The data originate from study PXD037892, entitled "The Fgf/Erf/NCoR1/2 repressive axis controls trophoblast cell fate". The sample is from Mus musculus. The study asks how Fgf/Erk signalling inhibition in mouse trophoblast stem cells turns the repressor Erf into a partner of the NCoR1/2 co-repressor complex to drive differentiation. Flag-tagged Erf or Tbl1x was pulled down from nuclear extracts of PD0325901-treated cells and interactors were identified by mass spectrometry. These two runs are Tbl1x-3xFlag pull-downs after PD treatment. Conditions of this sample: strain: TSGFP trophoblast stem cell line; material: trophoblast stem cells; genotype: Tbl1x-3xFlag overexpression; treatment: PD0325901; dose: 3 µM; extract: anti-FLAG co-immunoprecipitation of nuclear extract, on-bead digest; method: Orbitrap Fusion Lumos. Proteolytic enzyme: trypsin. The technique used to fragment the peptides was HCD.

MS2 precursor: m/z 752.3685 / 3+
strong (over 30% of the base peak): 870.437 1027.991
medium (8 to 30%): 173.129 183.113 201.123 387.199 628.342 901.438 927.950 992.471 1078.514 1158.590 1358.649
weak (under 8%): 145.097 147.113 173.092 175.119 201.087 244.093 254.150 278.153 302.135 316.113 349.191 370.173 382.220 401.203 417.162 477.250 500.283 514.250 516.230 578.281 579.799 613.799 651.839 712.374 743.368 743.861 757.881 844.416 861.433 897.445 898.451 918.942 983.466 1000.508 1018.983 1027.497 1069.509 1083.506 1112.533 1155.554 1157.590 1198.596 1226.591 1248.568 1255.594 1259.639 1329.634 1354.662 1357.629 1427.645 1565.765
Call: VTAEDPQRPSSSVGTDQLPDR
Confidence: 0.99
PTMs: none
Elemental formula: C92H151N29O37
Calculated monoisotopic mass: 2254.0826 Da
Precursor error: +0.5 ppm
Matched intensity: 78%
Bonds covered: 15 of 20
Species: Mus musculus
Observed mass: 2254.084 Da
Fragment matches: 145.097: int(TA-CO); 173.092: int(TA); 173.129: a2; 175.119: y1; 183.113: b2-H2O; 201.087: int(AE); 201.123: b2; 244.093: int(DQ); 254.150: b3-H2O; 302.135: int(TAE); 316.113: int(AED); 370.173: y3-NH3; 382.220: int(PQR); 387.199: y3; 401.203: b4; 417.162: int(TAED); 500.283: y4; 516.230: b5; 628.342: y5; 743.368: y6; 757.881: y14++; 844.416: y7; 861.433: y16-H2O++; 870.437: y16++; 897.445: b8; 901.438: y8; 918.942: y17-H2O++; 927.950: y17++; 992.471: y18++; 1000.508: y9; 1018.983: y19-H2O++; 1027.991: y19++; 1078.514: y20++; 1255.594: b12; 1354.662: b13; 1358.649: y13